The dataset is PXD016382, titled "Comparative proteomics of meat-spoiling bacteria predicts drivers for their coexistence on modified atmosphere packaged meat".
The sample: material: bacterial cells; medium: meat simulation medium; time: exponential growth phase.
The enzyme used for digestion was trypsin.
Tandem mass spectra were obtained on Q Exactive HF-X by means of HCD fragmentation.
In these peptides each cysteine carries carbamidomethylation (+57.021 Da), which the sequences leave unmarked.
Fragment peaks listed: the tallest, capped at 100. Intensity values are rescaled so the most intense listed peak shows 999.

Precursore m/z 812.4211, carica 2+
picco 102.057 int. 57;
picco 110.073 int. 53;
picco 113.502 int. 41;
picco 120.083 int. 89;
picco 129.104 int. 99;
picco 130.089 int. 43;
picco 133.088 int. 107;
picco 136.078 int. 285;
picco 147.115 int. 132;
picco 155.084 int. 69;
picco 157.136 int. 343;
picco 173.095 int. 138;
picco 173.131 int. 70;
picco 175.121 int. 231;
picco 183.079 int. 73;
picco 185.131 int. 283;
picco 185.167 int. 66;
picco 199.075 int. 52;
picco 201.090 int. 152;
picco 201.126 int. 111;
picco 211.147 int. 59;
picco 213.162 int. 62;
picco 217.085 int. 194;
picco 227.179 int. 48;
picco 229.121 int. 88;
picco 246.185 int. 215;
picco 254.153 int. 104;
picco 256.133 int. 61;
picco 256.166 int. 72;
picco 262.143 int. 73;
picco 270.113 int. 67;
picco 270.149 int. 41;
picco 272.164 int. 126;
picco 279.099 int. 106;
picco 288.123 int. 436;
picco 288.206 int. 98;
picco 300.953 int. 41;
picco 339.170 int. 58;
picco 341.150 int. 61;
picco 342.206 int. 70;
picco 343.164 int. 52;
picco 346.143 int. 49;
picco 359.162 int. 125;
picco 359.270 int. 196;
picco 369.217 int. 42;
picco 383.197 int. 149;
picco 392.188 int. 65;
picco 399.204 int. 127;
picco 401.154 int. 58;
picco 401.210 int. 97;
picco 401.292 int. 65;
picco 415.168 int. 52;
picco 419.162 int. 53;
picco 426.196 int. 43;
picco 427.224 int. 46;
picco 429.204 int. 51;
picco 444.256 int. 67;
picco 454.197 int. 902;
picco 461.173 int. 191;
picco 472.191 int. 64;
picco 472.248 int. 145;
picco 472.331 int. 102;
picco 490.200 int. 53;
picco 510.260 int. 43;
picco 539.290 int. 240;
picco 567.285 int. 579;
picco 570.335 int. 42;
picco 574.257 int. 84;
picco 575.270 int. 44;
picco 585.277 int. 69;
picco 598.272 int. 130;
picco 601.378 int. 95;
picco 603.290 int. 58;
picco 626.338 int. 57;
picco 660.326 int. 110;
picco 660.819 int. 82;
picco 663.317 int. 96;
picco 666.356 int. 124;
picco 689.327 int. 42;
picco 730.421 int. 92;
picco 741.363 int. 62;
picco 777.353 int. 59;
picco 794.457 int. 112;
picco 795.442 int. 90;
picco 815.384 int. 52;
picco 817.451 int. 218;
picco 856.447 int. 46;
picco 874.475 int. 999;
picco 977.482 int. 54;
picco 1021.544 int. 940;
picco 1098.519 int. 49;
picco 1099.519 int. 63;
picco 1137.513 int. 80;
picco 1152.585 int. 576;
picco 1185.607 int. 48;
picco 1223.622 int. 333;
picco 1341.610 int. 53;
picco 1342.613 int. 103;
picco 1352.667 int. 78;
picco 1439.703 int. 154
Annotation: immonium E at 102.057, immonium F at 120.083, a2 at 157.136, int(LS-CO) at 173.131, y1 at 175.121, b2 at 185.131, int(SE-H2O) at 199.075, int(LS) at 201.126, int(SE) at 217.085, int(LI) at 227.179, b3-H2O at 254.153, int(SEA-H2O) at 270.113, b3 at 272.164, int(SEA) at 288.123, y2 at 288.206, b4-H2O at 383.197, b4 at 401.210, y3 at 401.292, int(SEAM) at 419.162, b5 at 472.248, y4 at 472.331, b6-H2O at 585.277, y5 at 601.378, b6 at 603.290, y6 at 730.421, y7 at 817.451, y8 at 874.475, y9 at 1021.544, y10 at 1152.585, y11 at 1223.622, y12 at 1352.667, y13 at 1439.703
Putative peptide: ALSEAMFGSEEALIR [very high, 99%]
Monoisotopic mass: 1622.7974 Da | Mass error: +18.6 ppm | Explained intensity: 48% | Backbone bonds with an ion: 13 of 14 | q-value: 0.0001 | Residues whose order the peaks leave open: A1-L2
Likely co-fragmented peptide: EAYDLLVSSINEDELDNIHDK/3 at m/z 811.40, with y1 at 147.115, b2 at 201.090, y2 at 262.143, y3 at 399.204, y5 at 626.338, y6 at 741.363, y9 at 1098.519, y11 at 1341.610